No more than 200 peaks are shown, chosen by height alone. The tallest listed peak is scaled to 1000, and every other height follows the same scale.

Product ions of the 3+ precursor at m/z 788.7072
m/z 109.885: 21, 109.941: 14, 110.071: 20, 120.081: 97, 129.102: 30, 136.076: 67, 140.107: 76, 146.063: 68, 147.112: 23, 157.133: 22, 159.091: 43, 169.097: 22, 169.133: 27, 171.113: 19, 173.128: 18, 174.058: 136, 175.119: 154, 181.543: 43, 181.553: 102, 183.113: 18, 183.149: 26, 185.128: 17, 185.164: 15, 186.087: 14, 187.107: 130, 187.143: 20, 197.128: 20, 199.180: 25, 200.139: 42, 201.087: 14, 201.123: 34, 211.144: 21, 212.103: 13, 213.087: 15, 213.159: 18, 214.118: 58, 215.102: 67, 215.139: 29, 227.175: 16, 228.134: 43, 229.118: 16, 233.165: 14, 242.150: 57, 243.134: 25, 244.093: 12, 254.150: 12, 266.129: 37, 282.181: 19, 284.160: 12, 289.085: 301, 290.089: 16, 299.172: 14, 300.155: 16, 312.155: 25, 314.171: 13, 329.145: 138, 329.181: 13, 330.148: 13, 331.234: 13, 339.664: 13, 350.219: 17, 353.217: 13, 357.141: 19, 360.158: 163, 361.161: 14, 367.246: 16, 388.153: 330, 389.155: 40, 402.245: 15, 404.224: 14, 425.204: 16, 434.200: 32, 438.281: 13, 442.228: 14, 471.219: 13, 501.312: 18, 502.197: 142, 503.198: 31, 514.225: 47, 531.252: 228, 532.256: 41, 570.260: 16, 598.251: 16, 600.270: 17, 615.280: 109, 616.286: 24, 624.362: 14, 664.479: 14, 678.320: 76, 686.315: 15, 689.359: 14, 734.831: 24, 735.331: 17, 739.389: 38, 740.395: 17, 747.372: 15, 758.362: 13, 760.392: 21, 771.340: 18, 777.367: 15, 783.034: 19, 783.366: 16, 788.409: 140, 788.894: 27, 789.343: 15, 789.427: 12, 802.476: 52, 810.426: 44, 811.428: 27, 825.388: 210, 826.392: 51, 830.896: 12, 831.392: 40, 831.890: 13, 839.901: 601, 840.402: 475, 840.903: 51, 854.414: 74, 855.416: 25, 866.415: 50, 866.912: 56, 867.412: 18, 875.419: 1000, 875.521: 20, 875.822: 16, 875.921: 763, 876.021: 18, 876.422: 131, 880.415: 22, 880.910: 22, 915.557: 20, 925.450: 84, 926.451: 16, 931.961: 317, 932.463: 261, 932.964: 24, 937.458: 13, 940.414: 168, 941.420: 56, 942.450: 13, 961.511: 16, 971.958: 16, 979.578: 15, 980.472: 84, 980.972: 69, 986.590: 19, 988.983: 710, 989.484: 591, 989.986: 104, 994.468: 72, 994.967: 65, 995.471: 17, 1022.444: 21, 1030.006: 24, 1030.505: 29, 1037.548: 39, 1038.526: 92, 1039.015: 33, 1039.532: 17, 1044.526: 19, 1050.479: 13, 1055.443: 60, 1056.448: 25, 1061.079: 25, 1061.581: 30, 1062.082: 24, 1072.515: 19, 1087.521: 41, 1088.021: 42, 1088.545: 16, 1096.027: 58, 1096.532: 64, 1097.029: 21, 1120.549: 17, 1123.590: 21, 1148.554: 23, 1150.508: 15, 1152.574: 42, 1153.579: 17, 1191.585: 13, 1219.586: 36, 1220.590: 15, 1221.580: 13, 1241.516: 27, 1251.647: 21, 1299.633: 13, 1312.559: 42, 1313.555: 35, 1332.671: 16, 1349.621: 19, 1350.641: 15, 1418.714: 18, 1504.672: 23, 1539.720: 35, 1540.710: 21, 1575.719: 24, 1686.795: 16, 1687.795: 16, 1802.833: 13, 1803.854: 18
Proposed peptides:
  [Acetyl]-MDVNIAPLRAWDDFFPGSDR, probability 99%
Modifications: acetylation on the N-terminus; Elemental formula: C106H154N28O32S; Theoretical neutral mass: 2363.1005 Da; Precursor error: -0.3 ppm; Bonds covered: 17 of 19; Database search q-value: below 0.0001; Source protein: PRA1 family protein 3 (ARL6IP5, O75915); Species: Homo sapiens; Order not fixed by the main ion series: P7-L8, S18-D19
What each peak is:
875.419	y15++
875.921	y15++ isotope
988.983	y17++
839.901	y14++
989.484	y17++ isotope
840.402	y14++ isotope
388.153	b3
931.961	y16++
289.085	b2
932.463	y16++ isotope
531.252	y5
825.388	y7
940.414	y8
360.158	a3
175.119	y1
502.197	b4
329.145	int DVN
174.058	b1
876.422	y15++ 2nd isotope
187.107	int DV-CO
615.280	b5
989.986	y17++ 2nd isotope
120.081	F immonium
1038.526	y18++
980.472	y17-NH3++
678.320	y6
994.468	b17++
980.972	y17-NH3++ isotope
146.063	a1
215.102	int DV
994.967	b17++ isotope
1096.532	y19++ isotope
1055.443	y9
1096.027	y19++
214.118	int VN
866.912	y15-H2O++ isotope
941.420	y8 isotope
840.903	y14++ 2nd isotope
826.392	y7 isotope
866.415	y15-H2O++
514.225	y5-NH3
159.091	W immonium
228.134	int NI
1088.021	y19-NH3++ isotope
200.139	int NI-CO
1312.559	y11
1087.521	y19-NH3++
532.256	y5 isotope
389.155	b3 isotope
831.392	y14-NH3++
739.389	int PLRAWD
266.129	y5++
1539.720	b13
1313.555	y11 isotope
434.200	y4
503.198	b4 isotope
1030.505	y18-NH3++ isotope
1241.516	y10
183.149	int PL-CO
1056.448	y9 isotope
932.964	y16++ 2nd isotope
1030.006	y18-NH3++
734.831	y12++
616.286	b5 isotope
169.097	int AP
157.133	int IA-CO
1123.590	b10
211.144	int PL
1097.029	y19++ 2nd isotope
357.141	int PGSD
783.034	prec-NH3+++
282.181	int IAP
867.412	y15-H2O++ 2nd isotope
185.128	int IA
995.471	b17++ 2nd isotope
740.395	int PLRAWD isotope
735.331	y12++ isotope
290.089	b2 isotope
1686.795	b14
367.246	int PLR
598.251	b5-NH3
783.366	prec-NH3+++ isotope
1687.795	b14 isotope
686.315	b6
299.172	int NIA
624.362	int PLRAW
442.228	int DVNI
361.161	a3 isotope
438.281	int APLR
339.664	y6++
330.148	int DVN isotope
831.890	y14-NH3++ isotope
830.896	y14-H2O++

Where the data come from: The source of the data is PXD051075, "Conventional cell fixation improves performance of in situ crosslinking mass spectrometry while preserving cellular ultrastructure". The study covers Escherichia coli and Homo sapiens. Experimental condition: strain: A549; material: cells; treatment: no fixation; dose: 1 mM labeling reagent; time: 30 min labeling; medium: Ham's F-12K with 10% FBS. The proteins had been digested by trypsin. Spectra were acquired by HCD fragmentation; the instrument was Orbitrap Eclipse.